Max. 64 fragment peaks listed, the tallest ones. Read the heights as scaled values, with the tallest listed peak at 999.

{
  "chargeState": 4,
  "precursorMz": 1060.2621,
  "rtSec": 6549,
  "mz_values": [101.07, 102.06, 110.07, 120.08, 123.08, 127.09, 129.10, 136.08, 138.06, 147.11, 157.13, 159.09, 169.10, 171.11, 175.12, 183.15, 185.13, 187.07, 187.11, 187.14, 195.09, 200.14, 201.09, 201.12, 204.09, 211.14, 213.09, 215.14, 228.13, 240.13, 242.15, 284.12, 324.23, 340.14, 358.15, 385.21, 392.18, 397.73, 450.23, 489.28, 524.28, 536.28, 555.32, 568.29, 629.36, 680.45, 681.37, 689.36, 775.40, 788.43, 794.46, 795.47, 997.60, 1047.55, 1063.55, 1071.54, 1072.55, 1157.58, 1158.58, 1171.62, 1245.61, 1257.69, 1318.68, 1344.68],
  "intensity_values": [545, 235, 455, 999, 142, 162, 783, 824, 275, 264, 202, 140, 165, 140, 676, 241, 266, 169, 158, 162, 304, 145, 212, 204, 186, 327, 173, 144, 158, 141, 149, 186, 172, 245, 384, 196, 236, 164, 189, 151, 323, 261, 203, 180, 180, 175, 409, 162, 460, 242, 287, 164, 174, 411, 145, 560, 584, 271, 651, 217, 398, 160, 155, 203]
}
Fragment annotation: 175.12 -> y1; 489.28 -> y4; 689.36 -> y6; 788.43 -> y7; 1071.54 -> y10; 536.28 -> y10^2; 1158.58 -> y11; 1245.61 -> y12; 1344.68 -> y13; 195.09 -> b2; 358.15 -> b3; 568.29 -> b5; 681.37 -> b6; 794.46 -> b7; 397.73 -> b7^2; 1072.55 -> b9; 1171.62 -> b10; 1318.68 -> b11; 340.14 -> b3-H2O; 169.10 -> internal-PA; 171.11 -> internal-VA; 183.15 -> internal-PL-CO; 187.07 -> internal-DA; 187.11 -> internal-VS; 200.14 -> internal-KA; 201.09 -> internal-AE; 211.14 -> internal-PL; 213.09 -> internal-PD; 228.13 -> internal-QV; 284.12 -> internal-PDA; 324.23 -> internal-PLI; 392.18 -> internal-IYD; 101.07 -> immonium Q; 102.06 -> immonium E; 110.07 -> immonium H; 120.08 -> immonium F; 136.08 -> immonium Y
Best candidate: HGYPLIIYDVFPDAC[+57.0215]KEFQDAGEQVVSSPADVAEKADR with an M+1 precursor
Confidence in the match: 90%
Modifications: carbamidomethylation on C15; Formula: C188H282N48O62S; Monoisotopic mass: 4236.0110 Da; Explained intensity: 65%; Bonds covered: 16 of 37; Source protein: 3-hydroxyisobutyrate dehydrogenase, mitochondrial (HIBADH, P31937)

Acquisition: The sample analysed here came from Homo sapiens. Protein digestion was performed with trypsin. The technique used to fragment the peptides was HCD.